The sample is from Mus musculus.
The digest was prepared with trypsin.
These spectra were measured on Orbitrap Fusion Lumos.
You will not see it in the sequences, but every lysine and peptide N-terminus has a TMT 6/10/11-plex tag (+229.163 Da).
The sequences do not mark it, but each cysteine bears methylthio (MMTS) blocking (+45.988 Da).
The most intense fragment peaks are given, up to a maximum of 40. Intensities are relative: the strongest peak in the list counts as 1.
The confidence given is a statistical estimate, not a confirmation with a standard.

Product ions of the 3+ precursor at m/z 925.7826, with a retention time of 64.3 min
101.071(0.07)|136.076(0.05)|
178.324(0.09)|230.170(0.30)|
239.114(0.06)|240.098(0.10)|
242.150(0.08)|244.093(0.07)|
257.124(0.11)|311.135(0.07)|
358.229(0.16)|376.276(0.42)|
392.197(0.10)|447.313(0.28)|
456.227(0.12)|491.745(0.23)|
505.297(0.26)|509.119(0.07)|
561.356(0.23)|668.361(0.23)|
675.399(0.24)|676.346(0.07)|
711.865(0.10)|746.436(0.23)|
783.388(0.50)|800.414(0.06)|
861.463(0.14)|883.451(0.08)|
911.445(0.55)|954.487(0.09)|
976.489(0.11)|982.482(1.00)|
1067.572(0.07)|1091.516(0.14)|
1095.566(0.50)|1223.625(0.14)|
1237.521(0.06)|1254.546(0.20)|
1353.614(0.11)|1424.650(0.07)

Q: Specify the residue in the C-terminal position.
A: Lysine, i.e. K.

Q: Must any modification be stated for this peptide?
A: Yes. On the peptide: dioxidation on M12.

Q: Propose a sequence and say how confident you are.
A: QFYDQALQQAVM(diox)DDDANNAK, probability 0.90

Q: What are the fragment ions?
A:
101.071,imm. Q
136.076,imm. Y
230.170,whole tag
242.150,int(LQ)
244.093,int(DQ)
257.124,int(QQ)
358.229,b(1)
376.276,y(1)
447.313,y(2)
505.297,b(2)
509.119,int(M(diox)DDD)
561.356,y(3)
668.361,b(3)
675.399,y(4)
746.436,y(5)
783.388,b(4)
861.463,y(6)
883.451,a(5)
911.445,b(5)
954.487,a(6)
976.489,y(7)
982.482,b(6)
1067.572,a(7)
1091.516,y(8)
1095.566,b(7)
1223.625,b(8)
1237.521,y(9)-NH3
1254.546,y(9)
1353.614,y(10)
1424.650,y(11)

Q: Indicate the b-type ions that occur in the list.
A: b1, b2, b3, b4, b5, b6, b7 and b8.